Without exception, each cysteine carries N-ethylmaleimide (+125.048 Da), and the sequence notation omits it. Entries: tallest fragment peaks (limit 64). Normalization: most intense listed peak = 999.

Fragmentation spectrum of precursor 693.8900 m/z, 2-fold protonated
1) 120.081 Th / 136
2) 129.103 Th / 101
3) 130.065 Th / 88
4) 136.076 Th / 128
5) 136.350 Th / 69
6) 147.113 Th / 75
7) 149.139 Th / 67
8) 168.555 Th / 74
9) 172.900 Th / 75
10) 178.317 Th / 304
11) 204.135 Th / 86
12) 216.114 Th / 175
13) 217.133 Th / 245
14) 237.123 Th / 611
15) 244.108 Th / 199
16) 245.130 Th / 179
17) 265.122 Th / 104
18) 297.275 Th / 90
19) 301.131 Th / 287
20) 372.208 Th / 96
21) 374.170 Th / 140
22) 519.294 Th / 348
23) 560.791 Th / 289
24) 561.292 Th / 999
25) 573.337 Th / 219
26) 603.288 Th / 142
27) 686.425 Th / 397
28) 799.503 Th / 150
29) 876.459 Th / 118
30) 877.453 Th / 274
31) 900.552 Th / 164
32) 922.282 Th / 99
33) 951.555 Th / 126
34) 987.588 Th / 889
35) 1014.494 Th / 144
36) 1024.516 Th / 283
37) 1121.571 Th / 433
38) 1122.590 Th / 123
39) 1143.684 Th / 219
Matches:
  GWGVSTIIGVAAAGK [0.99]
Modifications: none
Calculated mass: 1385.7667 Da
Share of listed intensity explained: 34%
Bonds covered: 9 of 14
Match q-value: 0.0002
Neutral mass: 1385.765 Da
Fragment matches: 129.10 (y1-H2O) | 147.11 (y1) | 204.14 (y2) | 216.11 (a2) | 244.11 (b2) | 301.13 (b3) | 573.34 (y7) | 686.43 (y8) | 799.50 (y9) | 900.55 (y10) | 987.59 (y11) | 1143.68 (y13)

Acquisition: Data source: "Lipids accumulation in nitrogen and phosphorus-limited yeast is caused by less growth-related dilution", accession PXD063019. Species listed for the study: Yarrowia lipolytica and Rhodotorula toruloides. The digestion used trypsin. Frag. method: HCD.